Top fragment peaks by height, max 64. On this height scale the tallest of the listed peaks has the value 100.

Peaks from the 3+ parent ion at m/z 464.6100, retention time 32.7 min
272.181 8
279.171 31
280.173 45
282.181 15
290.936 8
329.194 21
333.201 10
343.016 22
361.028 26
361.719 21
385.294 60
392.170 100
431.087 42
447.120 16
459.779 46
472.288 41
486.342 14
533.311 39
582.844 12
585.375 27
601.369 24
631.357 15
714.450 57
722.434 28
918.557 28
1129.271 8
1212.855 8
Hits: {"LNVFPVHLPSLR": 0.99}
Theoretical neutral mass: 1390.8085 Da
Error: -0.2 ppm
Bond coverage: 6 of 11
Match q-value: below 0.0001
Species: Myxococcus xanthus
Precursor neutral mass: 1390.808 Da
Interpreted peaks:
| m/z | ion |
|---|---|
| 472.288 | y4 |
| 585.375 | y5 |
| 722.434 | y6 |
| 361.719 | y6²⁺ |
| 918.557 | y8 |
| 459.779 | y8²⁺ |
| 533.311 | y9²⁺ |
| 582.844 | y10²⁺ |
| 631.357 | y11-NH3²⁺ |

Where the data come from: The sample was obtained from Myxococcus xanthus DK 1622. The sample: strain: DK1622 background; material: cells. The protease used was trypsin. Data were collected with HCD fragmentation on Orbitrap Exploris 480.